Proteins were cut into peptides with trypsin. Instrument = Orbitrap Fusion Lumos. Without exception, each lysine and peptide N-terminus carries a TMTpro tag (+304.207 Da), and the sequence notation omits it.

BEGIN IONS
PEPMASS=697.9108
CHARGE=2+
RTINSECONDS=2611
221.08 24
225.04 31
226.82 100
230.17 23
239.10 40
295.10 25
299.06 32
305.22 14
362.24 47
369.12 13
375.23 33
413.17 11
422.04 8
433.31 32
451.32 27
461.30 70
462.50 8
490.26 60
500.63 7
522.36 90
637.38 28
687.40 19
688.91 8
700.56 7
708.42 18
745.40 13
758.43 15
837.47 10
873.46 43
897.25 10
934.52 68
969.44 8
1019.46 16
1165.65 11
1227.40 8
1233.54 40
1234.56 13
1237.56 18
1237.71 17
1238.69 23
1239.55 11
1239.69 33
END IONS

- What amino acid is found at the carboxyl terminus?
  Lysine, i.e. K.

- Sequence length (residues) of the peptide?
  8 amino acid residues.

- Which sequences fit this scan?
  GVPEAN[+0.9840]AK
Certainty: almost certain, 99%

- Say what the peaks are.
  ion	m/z
intact tag	305.22
b1	362.24
int PEAN[+0.9840]	413.17
a2	433.31
y1	451.32
b2	461.30
y2	522.36
y3	637.38
b4	687.40
precursor-H2O++	688.91
y4	708.42
b5	758.43
y5	837.47
b6	873.46
y6	934.52

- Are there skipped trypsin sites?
  No site was missed.

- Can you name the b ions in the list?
  b1, b2, b4, b5 and b6.

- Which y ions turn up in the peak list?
  y1, y2, y3, y4, y5 and y6.

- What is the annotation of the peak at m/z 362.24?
  The m/z 362.24 peak is b1, meaning the first residue (G), charge 1+.